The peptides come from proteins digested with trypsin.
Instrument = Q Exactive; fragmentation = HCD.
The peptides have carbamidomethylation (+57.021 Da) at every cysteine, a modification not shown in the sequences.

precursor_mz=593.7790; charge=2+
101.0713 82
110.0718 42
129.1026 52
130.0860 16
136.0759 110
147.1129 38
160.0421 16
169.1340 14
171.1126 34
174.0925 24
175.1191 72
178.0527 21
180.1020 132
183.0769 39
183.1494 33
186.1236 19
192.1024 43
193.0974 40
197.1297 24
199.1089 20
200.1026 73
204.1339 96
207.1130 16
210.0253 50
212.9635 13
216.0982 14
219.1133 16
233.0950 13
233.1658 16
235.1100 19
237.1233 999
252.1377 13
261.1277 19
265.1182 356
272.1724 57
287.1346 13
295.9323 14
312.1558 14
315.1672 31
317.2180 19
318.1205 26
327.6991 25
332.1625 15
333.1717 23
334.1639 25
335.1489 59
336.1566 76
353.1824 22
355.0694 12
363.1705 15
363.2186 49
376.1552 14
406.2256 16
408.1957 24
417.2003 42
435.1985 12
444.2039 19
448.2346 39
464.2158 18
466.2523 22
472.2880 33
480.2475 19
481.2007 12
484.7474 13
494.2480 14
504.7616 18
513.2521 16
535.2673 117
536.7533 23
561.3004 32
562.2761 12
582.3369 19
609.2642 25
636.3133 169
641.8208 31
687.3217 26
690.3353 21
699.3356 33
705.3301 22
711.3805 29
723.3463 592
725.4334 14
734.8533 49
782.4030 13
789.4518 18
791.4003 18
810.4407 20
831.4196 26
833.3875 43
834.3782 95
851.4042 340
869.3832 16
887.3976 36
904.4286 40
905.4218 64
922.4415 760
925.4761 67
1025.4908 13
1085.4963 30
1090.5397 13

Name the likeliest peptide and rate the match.
1. TYAQSTSICR (confidence 99%)

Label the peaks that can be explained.
101.0713: imm Q | 136.0759: imm Y | 175.1191: y1 | 200.1026: internal AQ | 207.1130: internal YA-CO | 216.0982: internal QS | 235.1100: internal YA | 237.1233: a2 | 265.1182: b2 | 287.1346: internal AQS | 318.1205: y2-NH3 | 335.1489: y2 | 336.1566: b3 | 417.2003: y7-H2O++ | 448.2346: y3 | 464.2158: b4 | 535.2673: y4 | 636.3133: y5 | 705.3301: y6-H2O | 723.3463: y6 | 833.3875: y7-H2O | 834.3782: y7-NH3 | 851.4042: y7 | 904.4286: y8-H2O | 905.4218: y8-NH3 | 922.4415: y8 | 1085.4963: y9
Probably co-isolated: LM[Oxidation]DVEHQIGK [z=2] - 147.1129: y1 | 204.1339: y2 | 261.1277: b2 | 317.2180: y3 | 376.1552: b3 | 582.3369: y5 | 711.3805: y6 | 869.3832: b7 | 925.4761: y8